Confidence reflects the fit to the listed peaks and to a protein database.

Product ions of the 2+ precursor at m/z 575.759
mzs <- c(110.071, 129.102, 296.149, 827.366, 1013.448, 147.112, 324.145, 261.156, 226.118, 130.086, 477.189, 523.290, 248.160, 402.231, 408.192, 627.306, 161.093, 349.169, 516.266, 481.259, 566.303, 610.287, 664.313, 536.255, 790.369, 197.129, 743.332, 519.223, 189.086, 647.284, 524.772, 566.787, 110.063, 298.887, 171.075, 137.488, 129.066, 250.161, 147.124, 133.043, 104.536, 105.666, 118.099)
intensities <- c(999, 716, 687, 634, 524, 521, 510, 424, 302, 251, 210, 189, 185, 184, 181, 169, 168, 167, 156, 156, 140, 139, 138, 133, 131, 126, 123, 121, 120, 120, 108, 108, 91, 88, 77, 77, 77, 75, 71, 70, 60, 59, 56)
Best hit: HWYQQC[Carbamidomethyl]TK (99%)
Monoisotopic mass: 1149.5026 Da | Intensity explained: 61% | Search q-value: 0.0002 | Residues whose order the peaks leave open: none
Ion assignments: 110.071 immonium H, 129.102 y1-H2O, 130.086 y1-NH3, 133.043 immonium C(cam), 147.112 y1, 248.160 y2, 296.149 a2, 324.145 b2, 408.192 y3, 519.223 y4-NH3, 536.255 y4, 647.284 y5-NH3, 664.313 y5, 743.332 b5, 827.366 y6, 1013.448 y7

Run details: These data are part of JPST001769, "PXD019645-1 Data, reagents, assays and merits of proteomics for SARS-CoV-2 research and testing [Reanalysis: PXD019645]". The proteins underwent trypsin digestion. The peptides were measured on Orbitrap Fusion Lumos.